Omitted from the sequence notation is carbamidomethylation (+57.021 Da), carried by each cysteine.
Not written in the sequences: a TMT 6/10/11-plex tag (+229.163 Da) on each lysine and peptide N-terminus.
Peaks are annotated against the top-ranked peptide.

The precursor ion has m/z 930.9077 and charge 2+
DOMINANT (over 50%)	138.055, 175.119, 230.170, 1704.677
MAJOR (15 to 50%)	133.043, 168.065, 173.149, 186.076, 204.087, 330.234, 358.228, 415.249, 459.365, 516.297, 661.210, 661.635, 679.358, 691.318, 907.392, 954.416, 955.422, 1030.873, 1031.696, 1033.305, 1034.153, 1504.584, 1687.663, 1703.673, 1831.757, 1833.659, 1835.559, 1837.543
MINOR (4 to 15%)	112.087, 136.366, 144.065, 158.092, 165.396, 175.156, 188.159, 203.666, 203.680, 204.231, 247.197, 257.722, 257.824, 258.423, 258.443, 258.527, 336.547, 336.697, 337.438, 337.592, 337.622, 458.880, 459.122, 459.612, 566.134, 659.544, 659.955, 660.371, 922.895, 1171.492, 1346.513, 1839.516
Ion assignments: y1 = 175.119; y5 = 691.318; y7 = 907.392; b1 = 358.228; b2 = 415.249; b3 = 516.297; b4 = 679.358; b6 = 954.416; y1-NH3 = 158.092; a1 = 330.234; immonium R-NH3 = 112.087; immonium C(cam) = 133.043; intact tag = 230.170; b6 iso1 = 955.422
ID: QGTYCDSENCLER
Estimated confidence: 0.99
PTMs: only the fixed ones; Precursor error: +1.5 ppm; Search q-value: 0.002; Protein match: Tumor necrosis factor receptor superfamily member 26 (Tnfrsf26, P83626); Neutral mass: 1859.801 Da; Residues whose order the peaks leave open: C5-D6, S7-E8, N9-E12

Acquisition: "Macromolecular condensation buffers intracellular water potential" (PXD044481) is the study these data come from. This one is from Mus musculus. Recorded for this sample: material: primary lung fibroblasts; tmt channels: control, hypoosmotic, hyperosmotic, low temperature, high temperature (duplicates) mixed in one run. The enzyme used for digestion was trypsin. Measured on Q Exactive (HCD).